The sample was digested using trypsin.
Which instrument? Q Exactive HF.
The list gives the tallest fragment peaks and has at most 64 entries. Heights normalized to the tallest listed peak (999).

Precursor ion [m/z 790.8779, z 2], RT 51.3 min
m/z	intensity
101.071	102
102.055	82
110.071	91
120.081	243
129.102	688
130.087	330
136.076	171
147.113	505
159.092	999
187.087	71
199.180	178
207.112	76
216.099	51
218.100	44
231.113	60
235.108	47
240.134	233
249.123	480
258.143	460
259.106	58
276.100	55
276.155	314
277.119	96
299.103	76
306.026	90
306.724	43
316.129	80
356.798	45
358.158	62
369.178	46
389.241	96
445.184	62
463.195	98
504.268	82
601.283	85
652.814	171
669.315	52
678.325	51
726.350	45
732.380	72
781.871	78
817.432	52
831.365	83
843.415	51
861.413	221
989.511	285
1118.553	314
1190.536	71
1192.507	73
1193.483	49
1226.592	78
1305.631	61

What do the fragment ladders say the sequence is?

For precursor m/z 790.8779 and charge 2+: neutral mass 1579.741 Da.

y series, reading in from the C-terminus, initial value water plus a proton (19.018):
y1 147.113: +128.095 = K
y2 276.155: +129.042 = E
y3 389.241: +113.086 = L/I
y4 504.268: +115.027 = D
y6 732.380: +228.112 = perhaps D + L/I, or E + V, or M + P (order unknown)
y7 861.413: +129.033 = E
y8 989.511: +128.098 = K
y9 1118.553: +129.042 = E
Delta mass, final y ion to intact peptide (MH+): 462.20 = an open gap

b ions in order from the N-terminus, measured from a proton (1.007):
b2 277.119: +276.112 = perhaps E + F (order unknown)
b3 463.195: +186.076 = W
b? 1192.507: +729.312 = an open gap
MH+ less water exceeds the last b ion by 370.23, corresponding to an open gap

Reading, N- to C-terminus: <gap 276.112>WEKE<gap 228.112>DLEK (unresolved stretches are given as masses). Mass does not tell L from I, so L stands for either.

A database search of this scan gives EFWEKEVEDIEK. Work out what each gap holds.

276.112: EF, 276.111 by calculation
228.112: VE, 228.111 by calculation
The peptide's calculated mass is 1579.741 Da.

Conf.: confident, 99%
Matched peaks: 102.055 is a1; 120.081 is Imm-F; 129.102 is y1-18; 130.087 is y1-17; 147.113 is y1; 159.092 is Imm-W; 249.123 is a2; 258.143 is y2-18; 259.106 is b2-18; 276.155 is y2; 277.119 is b2; 316.129 is int(WE); 358.158 is int(EVE); 389.241 is y3; 445.184 is b3-18; 463.195 is b3; 504.268 is y4; 652.814 is y10(2+); 726.350 is y11(2+); 732.380 is y6; 781.871 is prec-18(2+); 831.365 is b6-18; 843.415 is y7-18; 861.413 is y7; 989.511 is y8; 1118.553 is y9; 1192.507 is b9